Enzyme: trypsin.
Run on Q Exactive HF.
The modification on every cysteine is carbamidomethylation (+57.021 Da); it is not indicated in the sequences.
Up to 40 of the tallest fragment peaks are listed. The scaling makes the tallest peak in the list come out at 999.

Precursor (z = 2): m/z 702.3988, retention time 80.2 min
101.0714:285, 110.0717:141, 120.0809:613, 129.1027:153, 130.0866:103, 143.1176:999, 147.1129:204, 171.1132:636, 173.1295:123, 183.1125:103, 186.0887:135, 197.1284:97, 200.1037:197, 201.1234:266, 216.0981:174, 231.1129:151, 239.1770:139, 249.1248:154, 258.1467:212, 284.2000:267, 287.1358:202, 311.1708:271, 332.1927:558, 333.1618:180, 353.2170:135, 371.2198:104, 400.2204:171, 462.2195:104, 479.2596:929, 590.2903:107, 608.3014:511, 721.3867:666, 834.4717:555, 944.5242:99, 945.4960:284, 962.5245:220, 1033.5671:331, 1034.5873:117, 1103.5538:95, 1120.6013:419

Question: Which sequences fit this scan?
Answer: GLLSAQLLEFGQK
Confidence: 0.99

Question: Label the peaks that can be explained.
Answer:
101.0714	Q immonium
120.0809	F immonium
129.1027	y1-H2O
130.0866	y1-NH3
143.1176	a2
147.1129	y1
171.1132	b2
173.1295	internal LS-CO
183.1125	internal LS-H2O
186.0887	internal GQ
200.1037	internal AQ
201.1234	internal LS
258.1467	y2-NH3
284.2000	b3
287.1358	internal SAQ
332.1927	y3
353.2170	b4-H2O
400.2204	internal LSAQ
479.2596	y4
590.2903	y5-H2O
608.3014	y5
721.3867	y6
834.4717	y7
944.5242	y8-H2O
945.4960	y8-NH3
962.5245	y8
1033.5671	y9
1120.6013	y10

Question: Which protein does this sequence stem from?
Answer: Xaa-Pro dipeptidyl-peptidase (pepX, Q04L26, Streptococcus pneumoniae), residues 628 to 640.

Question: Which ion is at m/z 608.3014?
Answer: m/z 608.3014 corresponds to y5, i.e. the last 5 residues (EFGQK), charge 1+.

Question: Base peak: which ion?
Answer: At m/z 143.1176 the ion is a2, which denotes the first 2 residues (GL), charge 1+, minus CO.